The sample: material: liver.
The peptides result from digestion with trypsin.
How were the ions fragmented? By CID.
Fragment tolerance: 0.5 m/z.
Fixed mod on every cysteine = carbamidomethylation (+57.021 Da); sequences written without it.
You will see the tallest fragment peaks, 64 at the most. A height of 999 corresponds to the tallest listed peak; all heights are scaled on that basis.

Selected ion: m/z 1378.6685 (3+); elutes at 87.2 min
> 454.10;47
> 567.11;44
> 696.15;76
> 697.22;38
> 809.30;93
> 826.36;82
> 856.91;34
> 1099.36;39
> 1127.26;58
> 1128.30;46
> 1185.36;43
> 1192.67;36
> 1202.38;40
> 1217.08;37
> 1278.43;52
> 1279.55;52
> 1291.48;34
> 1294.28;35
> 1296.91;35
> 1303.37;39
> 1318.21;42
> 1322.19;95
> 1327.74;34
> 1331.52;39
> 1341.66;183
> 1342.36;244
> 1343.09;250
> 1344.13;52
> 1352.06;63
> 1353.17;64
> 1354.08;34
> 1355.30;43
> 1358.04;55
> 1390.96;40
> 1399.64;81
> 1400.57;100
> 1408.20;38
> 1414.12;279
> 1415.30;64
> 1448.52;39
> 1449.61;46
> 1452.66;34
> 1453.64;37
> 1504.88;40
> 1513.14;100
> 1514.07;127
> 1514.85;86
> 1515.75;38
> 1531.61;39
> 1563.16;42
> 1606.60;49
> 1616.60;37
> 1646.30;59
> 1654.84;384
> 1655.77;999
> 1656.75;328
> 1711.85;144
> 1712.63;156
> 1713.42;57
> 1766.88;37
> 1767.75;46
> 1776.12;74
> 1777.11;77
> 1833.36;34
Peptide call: QVQDLELPSVEVDPCGDAQAAAEGAVLGLYEYDDLKQK
Conf.: high
Mods: only the fixed ones
Molecular formula: C179H281N45O65S
Mass error: +1.2 ppm
Share of listed intensity explained: 23%
Bonds covered: 9 of 37
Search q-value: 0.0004
Neutral mass: 4132.984 Da
Order not fixed by the main ion series: Q1-L5, E6-L7, P8-V10, E11-V12, P14-G16, A18-E23, A25-K38
Interpreted peaks: 454.10 [b4-NH3], 809.30 [y23+++ or b7-NH3], 826.36 [b7], 1127.26 [y21++], 1341.66 [y25++], 1399.64 [y26++], 1452.66 [b13], 1453.64 [b13 13C], 1513.14 [y28++], 1654.84 [y14], 1711.85 [y15], 1766.88 [b16], 1776.12 [y33++]